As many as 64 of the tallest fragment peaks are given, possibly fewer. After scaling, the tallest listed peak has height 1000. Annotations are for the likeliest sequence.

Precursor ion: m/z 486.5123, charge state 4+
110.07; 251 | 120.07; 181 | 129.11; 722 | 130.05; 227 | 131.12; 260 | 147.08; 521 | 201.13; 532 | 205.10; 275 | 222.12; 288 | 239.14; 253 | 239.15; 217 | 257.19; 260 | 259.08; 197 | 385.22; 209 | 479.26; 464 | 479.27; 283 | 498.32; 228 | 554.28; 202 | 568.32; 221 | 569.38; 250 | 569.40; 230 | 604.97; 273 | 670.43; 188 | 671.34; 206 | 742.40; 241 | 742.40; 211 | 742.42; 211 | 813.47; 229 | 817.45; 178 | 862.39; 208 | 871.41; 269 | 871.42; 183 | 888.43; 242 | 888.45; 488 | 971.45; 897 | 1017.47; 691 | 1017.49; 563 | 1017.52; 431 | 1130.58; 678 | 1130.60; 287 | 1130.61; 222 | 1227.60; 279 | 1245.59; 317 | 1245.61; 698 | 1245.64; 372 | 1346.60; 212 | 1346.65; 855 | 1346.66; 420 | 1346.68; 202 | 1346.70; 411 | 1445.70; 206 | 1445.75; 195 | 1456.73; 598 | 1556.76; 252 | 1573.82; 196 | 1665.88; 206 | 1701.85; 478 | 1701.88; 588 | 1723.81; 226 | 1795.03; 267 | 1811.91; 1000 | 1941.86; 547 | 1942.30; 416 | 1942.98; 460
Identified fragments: 130.05: y_1-NH3, 147.08: y_1, 385.22: y_3-H2O, 498.32: b_4, 671.34: y_5-NH3, 813.47: b_7, 871.42: y_7-NH3, 888.45: y_7, 1017.49: y_8, 1130.58: y_9, 1227.60: y_10-H2O, 1245.61: y_10, 1346.65: y_11, 1445.70: y_12, 1556.76: y_13-NH3, 1573.82: y_13, 1701.88: y_14, 1811.91: y_15-H2O
Leading candidate: LQKQVTDLEAEREQKQ
Certainty: 0.99
Mods: none
Molecular formula: C81H139N25O30
Calculated monoisotopic mass: 1942.0120 Da
Mass error: +4.2 ppm
Bonds covered: 9 of 15
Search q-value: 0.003
Protein: TNFAIP3-interacting protein 1 (TNIP1, Q15025)
Protein positions: 345-360
Protein's organism: Homo sapiens
Observed mass: 1942.020 Da
Order taken from the database: L1-Q2, A10-K15

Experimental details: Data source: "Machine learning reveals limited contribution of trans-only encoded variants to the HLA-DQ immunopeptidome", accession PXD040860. The sample was sourced from Homo sapiens. Experimental condition: run type: fraction series; strain: IHW09093; material: HLA-homozygous B lymphoblastoid cells; medium: RPMI with 15% fetal bovine serum and sodium pyruvate; extract: HLA-DQ-bound peptides (SPVL3 antibody affinity eluate); fraction: RP-HPLC fraction 17. The workflow contained no protease digestion step. The data come from TripleTOF 5600.